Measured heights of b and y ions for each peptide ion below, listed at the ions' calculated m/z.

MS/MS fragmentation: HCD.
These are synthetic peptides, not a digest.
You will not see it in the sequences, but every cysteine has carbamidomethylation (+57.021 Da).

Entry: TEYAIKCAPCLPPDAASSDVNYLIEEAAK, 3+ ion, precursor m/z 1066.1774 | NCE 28
  moz 147.113, abundance 3, id y1
  moz 218.150, abundance 4, id y2
  moz 231.098, abundance 12, id b2
  moz 289.187, abundance 5, id y3
  moz 394.161, abundance 8, id b3
  moz 418.230, abundance 6, id y4
  moz 465.198, abundance 13, id b4
  moz 517.752, abundance 2, id b9^2
  moz 547.272, abundance 10, id y5
  moz 578.282, abundance 8, id b5
  moz 597.768, abundance 2, id b10^2
  moz 660.356, abundance 5, id y6
  moz 773.440, abundance 4, id y7
  moz 866.408, abundance 5, id b7
  moz 896.934, abundance 2, id y17^2
  moz 937.445, abundance 18, id b8
  moz 945.460, abundance 100, id y18^2
  moz 1050.547, abundance 10, id y9
  moz 1130.544, abundance 2, id y21^2
  moz 1149.615, abundance 6, id y10
  moz 1194.528, abundance 5, id b10
  moz 1264.642, abundance 5, id y11
  moz 1307.612, abundance 19, id b11
  moz 1310.125, abundance 2, id y24^2
  moz 1351.674, abundance 6, id y12
  moz 1438.706, abundance 12, id y13
  moz 1483.717, abundance 2, id y27^2
  moz 1509.743, abundance 5, id y14
  moz 1580.780, abundance 3, id y15
  moz 1792.860, abundance 7, id y17
  moz 1889.913, abundance 5, id y18

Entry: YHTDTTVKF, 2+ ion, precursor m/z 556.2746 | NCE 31
  moz 166.086, abundance 10, id y1
  moz 294.181, abundance 55, id y2
  moz 301.130, abundance 100, id b2
  moz 393.250, abundance 4, id y3
  moz 402.177, abundance 10, id b3
  moz 473.735, abundance 7, id b8^2
  moz 474.743, abundance 35, id y8^2
  moz 517.204, abundance 5, id b4
  moz 595.345, abundance 8, id y5
  moz 719.299, abundance 16, id b6
  moz 811.420, abundance 39, id y7
  moz 818.368, abundance 16, id b7

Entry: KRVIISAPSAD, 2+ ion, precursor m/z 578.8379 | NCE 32
  moz 134.045, abundance 8, id y1
  moz 205.082, abundance 21, id y2
  moz 285.203, abundance 2, id b2
  moz 292.114, abundance 8, id y3
  moz 305.724, abundance 1, id b5^2
  moz 349.240, abundance 1, id b6^2
  moz 384.272, abundance 2, id b3
  moz 384.758, abundance 13, id b7^2
  moz 389.167, abundance 100, id y4
  moz 433.285, abundance 18, id b8^2
  moz 460.204, abundance 8, id y5
  moz 476.801, abundance 21, id b9^2
  moz 497.356, abundance 8, id b4
  moz 512.319, abundance 12, id b10^2
  moz 547.236, abundance 1, id y6
  moz 610.440, abundance 15, id b5
  moz 660.320, abundance 1, id y7
  moz 697.472, abundance 8, id b6
  moz 768.509, abundance 71, id b7
  moz 865.562, abundance 1, id b8
  moz 952.594, abundance 7, id b9
  moz 1023.631, abundance 1, id b10
  moz 1028.573, abundance 1, id y10